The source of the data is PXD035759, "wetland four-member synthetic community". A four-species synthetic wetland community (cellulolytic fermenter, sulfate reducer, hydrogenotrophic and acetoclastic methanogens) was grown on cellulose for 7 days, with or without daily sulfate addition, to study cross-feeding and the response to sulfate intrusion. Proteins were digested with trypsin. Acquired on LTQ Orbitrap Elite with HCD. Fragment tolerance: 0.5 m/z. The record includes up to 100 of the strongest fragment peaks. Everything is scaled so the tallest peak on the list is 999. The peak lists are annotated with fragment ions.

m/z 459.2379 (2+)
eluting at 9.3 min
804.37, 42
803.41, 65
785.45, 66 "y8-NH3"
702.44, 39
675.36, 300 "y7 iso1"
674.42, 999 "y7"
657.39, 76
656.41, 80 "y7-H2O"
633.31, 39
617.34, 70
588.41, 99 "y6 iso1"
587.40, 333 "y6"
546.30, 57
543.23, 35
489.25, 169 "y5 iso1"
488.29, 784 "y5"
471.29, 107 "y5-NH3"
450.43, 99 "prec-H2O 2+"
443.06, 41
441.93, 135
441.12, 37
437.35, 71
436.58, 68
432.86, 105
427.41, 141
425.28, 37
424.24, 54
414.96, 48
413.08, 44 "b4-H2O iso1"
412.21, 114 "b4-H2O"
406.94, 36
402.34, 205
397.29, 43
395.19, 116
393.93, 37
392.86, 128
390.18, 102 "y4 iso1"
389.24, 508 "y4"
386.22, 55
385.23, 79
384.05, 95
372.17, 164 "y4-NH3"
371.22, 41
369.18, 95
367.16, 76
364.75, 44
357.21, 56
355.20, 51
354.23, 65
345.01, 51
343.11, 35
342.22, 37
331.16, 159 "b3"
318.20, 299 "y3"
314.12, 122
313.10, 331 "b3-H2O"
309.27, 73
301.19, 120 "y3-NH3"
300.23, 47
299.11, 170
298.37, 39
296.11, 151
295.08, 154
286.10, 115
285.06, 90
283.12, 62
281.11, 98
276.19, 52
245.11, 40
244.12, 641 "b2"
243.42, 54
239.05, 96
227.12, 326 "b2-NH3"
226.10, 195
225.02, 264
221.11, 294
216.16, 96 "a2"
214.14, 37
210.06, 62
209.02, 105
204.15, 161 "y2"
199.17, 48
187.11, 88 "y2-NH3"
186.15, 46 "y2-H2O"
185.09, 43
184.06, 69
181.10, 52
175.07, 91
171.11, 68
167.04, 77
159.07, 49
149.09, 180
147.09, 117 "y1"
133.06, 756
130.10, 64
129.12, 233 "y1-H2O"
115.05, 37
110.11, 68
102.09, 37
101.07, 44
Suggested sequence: DQSVVANGK (firm)
Modifications: none
Explained intensity: 50%
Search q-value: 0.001
Protein match: Kelch repeat protein (Ccel_0108, B8I4E2)
Position in protein: 325-333
Measured neutral mass: 916.461 Da
Specificity: one end was not made by the enzyme